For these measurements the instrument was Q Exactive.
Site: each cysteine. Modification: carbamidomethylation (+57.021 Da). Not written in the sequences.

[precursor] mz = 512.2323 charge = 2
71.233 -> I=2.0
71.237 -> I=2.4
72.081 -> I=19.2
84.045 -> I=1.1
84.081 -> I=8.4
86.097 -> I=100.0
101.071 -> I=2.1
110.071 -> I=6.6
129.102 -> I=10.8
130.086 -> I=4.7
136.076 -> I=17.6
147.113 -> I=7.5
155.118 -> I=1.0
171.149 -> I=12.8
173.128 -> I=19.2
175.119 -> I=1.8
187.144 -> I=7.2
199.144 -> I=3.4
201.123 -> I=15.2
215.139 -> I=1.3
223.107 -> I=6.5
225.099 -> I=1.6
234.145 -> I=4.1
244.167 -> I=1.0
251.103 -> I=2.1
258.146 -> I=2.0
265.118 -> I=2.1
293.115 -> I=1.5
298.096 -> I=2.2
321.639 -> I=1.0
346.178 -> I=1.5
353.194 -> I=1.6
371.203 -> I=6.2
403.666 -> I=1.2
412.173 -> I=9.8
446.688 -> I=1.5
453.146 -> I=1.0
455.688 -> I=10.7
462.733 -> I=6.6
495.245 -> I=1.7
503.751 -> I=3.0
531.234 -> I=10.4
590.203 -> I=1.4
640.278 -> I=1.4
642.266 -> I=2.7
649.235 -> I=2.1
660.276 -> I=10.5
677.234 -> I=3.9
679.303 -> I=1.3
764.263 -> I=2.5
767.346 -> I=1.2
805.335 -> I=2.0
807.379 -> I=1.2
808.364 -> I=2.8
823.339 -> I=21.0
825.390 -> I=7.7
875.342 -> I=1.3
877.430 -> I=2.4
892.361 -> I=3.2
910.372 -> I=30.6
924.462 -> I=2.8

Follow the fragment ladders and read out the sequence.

The precursor is at m/z 512.2323, its charge is 2+, and its neutral mass is 1022.450 Da.

The y ladder begins at 19.018 (water plus a proton) and is read from the C-terminus:
y1 147.113: +128.095 = K
y2 234.145: +87.032 = S
y3 371.203: +137.058 = H
y4 531.234: +160.031 = C(+57.02)
y5 660.276: +129.042 = E
y6 823.339: +163.063 = Y
y7 910.372: +87.033 = S
Intact peptide (MH+) less the final y ion: 113.09 = L/I

With a calculated mass of 1022.449 Da, ISYECHSK is the matched peptide. The ladders do not distinguish L from I.

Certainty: very high
What each peak is:
| m/z | ion |
|---|---|
| 147.113 | y1 |
| 234.145 | y2 |
| 371.203 | y3 |
| 531.234 | y4 |
| 660.276 | y5 |
| 823.339 | y6 |
| 412.173 | y6++ |
| 910.372 | y7 |
| 455.688 | y7++ |
| 201.123 | b2 |
| 129.102 | y1-H2O |
| 130.086 | y1-NH3 |
| 353.194 | y3-H2O |
| 642.266 | y5-H2O |
| 321.639 | y5-H2O++ |
| 805.335 | y6-H2O |
| 892.361 | y7-H2O |
| 446.688 | y7-H2O++ |
| 346.178 | b3-H2O |
| 173.128 | a2 |
| 223.107 | SY-CO internal |
| 225.099 | HS internal |
| 251.103 | SY internal |
| 265.118 | YE-CO internal |
| 293.115 | YE internal |
| 298.096 | CH internal |
| 453.146 | YEC internal |
| 590.203 | YECH internal |
| 84.045 | imm. E-H2O |
| 84.081 | imm. K-NH3 |
| 86.097 | imm. L/I |
| 110.071 | imm. H |
| 136.076 | imm. Y |